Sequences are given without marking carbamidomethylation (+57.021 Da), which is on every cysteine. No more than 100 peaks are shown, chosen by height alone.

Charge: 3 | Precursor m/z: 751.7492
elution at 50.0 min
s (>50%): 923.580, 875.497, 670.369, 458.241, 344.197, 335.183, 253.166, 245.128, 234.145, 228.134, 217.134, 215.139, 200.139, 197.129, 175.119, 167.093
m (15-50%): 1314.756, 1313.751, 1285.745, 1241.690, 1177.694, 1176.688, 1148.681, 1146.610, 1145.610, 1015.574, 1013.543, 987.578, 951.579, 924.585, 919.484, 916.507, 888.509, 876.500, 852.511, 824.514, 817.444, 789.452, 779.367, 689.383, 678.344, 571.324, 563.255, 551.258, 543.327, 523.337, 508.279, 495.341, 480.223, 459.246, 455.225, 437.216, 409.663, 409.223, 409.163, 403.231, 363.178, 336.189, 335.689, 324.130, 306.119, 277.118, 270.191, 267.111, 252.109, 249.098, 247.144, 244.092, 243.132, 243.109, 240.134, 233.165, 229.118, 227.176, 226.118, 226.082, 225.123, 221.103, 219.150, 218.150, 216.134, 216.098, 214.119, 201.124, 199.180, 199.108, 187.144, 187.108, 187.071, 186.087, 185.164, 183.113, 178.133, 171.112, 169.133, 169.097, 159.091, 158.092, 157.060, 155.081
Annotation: 234.145 = y2 | 875.497 = y8 | 270.191 = b2 | 523.337 = b5 | 670.369 = b6 | 335.689 = b6++ | 817.444 = b7 | 409.223 = b7++ | 916.507 = b8 | 1015.574 = b9 | 689.383 = b13++ | 216.134 = y2-H2O | 201.124 = y4-NH3++ | 253.166 = b2-NH3 | 175.119 = b3-H2O++ | 852.511 = b8-CH4SO | 951.579 = b9-CH4SO | 1176.688 = b12-CH4SO | 1313.751 = b13-CH4SO | 495.341 = a5 | 888.509 = a8 | 987.578 = a9 | 226.118 = internal-PAG | 344.197 = internal-PFV | 363.178 = internal-PAGH | 458.241 = internal-PFVN | 571.324 = internal-PFVNI | 336.189 = b6++ iso1 | 459.246 = internal-PFVN iso1 | 876.500 = y8 iso1 | 1177.694 = b12-CH4SO iso1 | 1314.756 = b13-CH4SO iso1
Best candidate: LRPGVM(ox)FVVPAGHPFVNIASK picked at isotope +1 (low)
Observed mass: 2252.226 Da (M+1 peak)

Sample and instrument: Digestion enzyme: trypsin. Fragmentation type: HCD.